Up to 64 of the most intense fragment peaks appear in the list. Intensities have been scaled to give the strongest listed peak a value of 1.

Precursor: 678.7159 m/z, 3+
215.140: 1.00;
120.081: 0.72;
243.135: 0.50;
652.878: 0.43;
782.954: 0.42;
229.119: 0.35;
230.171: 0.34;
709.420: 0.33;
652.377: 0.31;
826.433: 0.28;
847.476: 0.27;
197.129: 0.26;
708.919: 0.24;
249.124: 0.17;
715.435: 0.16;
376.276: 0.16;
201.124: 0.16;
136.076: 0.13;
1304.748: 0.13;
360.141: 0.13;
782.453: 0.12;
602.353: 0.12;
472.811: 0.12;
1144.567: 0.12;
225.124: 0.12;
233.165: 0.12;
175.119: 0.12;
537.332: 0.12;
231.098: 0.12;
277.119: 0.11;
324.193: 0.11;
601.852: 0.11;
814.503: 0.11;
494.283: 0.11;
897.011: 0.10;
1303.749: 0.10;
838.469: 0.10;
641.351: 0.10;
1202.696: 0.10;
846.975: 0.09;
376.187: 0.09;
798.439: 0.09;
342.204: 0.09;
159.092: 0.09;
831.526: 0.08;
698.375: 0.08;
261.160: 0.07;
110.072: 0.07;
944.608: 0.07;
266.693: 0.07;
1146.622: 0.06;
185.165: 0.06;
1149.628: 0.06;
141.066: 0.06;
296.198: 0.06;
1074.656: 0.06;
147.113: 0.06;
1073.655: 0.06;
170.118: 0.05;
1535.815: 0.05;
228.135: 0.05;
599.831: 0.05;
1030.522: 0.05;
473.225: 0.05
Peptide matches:
  ELVEFLTEEIVAERK[TMT6plex] (confidence 0.99)
PTMs: a TMT 6/10/11-plex tag on K15 | Elemental formula: C89[13C]4H153N20[15N]O29 | Error: +0.5 ppm | Share of listed intensity explained: 72% | Cleavages seen: 11 of 14 | Order not fixed by the main ion series: E1-L2, V11-E13
Fragment matches: 120.081: imm(F), 201.124: internal VE-28, 215.140: a2, 225.124: b2-18, 229.119: internal VE, 230.171: intact tag, 231.098: internal TE, 233.165: internal FL-28, 243.135: b2, 249.124: internal EF-28, 261.160: internal FL, 266.693: y2^2+, 277.119: internal EF, 324.193: b3-18, 342.204: b3, 360.141: internal TEE, 376.187: internal VEF, 376.276: y1, 472.811: y6^2+, 473.225: internal LTEE, 537.332: y7^2+, 601.852: y8^2+, 602.353: y8^2+ M+1, 652.377: y9^2+, 652.878: y9^2+ M+1, 708.919: y10^2+, 709.420: y10^2+ M+1, 715.435: y4-17, 782.453: y11^2+, 814.503: y5-17, 831.526: y5, 838.469: y12-17^2+, 846.975: y12^2+, 944.608: y6, 1073.655: y7, 1074.656: y7 M+1, 1202.696: y8, 1303.749: y9, 1304.748: y9 M+1

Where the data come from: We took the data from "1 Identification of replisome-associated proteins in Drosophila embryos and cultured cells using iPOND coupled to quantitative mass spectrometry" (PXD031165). The sample derives from Drosophila melanogaster. iPOND (isolation of proteins on nascent DNA) coupled to TMT quantitative proteomics was used to identify replication fork-associated proteins in post-MZT Drosophila embryos and cultured S2 cells. EdU pulse-labelled samples were compared with thymidine chase controls across biological replicates multiplexed in one TMT experiment per system. Experimental condition: extract: iPOND streptavidin pull-down of EdU-labelled nascent chromatin; multiplexed conditions: EdU pulse and thymidine chase replicates. The enzyme used for digestion was trypsin. Fragmentation technique: HCD.